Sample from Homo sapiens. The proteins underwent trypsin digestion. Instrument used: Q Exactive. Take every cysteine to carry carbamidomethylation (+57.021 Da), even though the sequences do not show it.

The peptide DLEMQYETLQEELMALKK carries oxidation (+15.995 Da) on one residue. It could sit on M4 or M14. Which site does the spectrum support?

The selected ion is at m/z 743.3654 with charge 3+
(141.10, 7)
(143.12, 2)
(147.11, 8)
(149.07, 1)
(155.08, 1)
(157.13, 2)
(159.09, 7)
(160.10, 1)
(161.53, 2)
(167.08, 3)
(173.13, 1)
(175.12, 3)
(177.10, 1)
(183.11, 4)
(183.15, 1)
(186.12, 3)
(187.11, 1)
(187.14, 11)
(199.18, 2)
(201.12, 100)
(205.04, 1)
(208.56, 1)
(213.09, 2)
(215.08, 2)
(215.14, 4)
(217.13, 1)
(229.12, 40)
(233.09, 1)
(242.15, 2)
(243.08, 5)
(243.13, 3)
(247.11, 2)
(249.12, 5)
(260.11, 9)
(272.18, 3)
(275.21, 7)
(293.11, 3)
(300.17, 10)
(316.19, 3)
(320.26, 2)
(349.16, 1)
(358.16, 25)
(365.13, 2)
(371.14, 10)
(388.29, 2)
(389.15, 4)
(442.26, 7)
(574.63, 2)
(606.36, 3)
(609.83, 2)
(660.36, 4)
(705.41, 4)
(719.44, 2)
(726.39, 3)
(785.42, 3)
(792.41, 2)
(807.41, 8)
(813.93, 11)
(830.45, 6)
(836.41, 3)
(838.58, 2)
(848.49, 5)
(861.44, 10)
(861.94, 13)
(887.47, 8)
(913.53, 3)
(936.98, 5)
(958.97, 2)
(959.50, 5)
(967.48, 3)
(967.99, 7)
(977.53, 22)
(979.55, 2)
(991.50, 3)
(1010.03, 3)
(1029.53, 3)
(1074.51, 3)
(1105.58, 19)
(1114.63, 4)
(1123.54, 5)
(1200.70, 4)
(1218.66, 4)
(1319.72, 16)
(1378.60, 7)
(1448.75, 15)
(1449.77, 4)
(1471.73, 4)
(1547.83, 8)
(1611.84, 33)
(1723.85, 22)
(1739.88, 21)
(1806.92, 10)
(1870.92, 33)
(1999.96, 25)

So it is M14: DLEMQYETLQEELM(+15.99)ALKK. Take y(8) at 977.53, y(13) at 1611.84 and y(14) at 1739.88: this evidence fits M14 and not M4.

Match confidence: 99%
Fragment assignments:
147.11  y(1)
187.14  internal TL-28
201.12  a(2)
215.14  internal TL
229.12  b(2)
242.15  internal LQ
243.13  internal LE
260.11  internal MQ
275.21  y(2)
293.11  internal YE
358.16  b(3)
371.14  internal EMQ-18
388.29  y(3)
389.15  internal EMQ
606.36  y(5)
609.83  y(10)^2+
660.36  y(11)^2+
719.44  y(6)
848.49  y(7)
861.44  y(14)-18^2+
861.94  y(14)-17^2+
913.53  y(8)-64
959.50  y(8)-18
977.53  y(8)
991.50  y(16)-18^2+
1105.58  y(9)
1218.66  y(10)
1319.72  y(11)
1448.75  y(12)
1547.83  y(13)-64
1611.84  y(13)
1739.88  y(14)
1806.92  y(15)-64
1870.92  y(15)
1999.96  y(16)